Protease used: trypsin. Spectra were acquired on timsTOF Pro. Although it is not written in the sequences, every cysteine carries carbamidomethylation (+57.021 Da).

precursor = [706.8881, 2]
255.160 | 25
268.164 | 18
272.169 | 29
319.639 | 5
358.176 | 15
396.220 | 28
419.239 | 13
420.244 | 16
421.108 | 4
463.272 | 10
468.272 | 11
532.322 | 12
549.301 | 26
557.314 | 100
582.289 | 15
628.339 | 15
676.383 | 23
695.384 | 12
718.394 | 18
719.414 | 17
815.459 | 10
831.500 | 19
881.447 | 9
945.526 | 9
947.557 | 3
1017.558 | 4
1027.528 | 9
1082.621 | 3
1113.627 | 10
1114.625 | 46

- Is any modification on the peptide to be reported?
  No modification to report.

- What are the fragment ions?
  - 272.169: y2 +PR
- 419.239: y3 +F
- 532.322: y4 +L
- 718.394: y5 +W
- 831.500: y6 +L
- 945.526: y7 +N
- 1113.627: y9 +PA
- 557.314: y9^2
- 582.289: b6
- 695.384: b7 +L
- 881.447: b8 +W
- 396.220: internal-IPAN

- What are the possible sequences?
  #1 GEIPANLWLFPR, 99%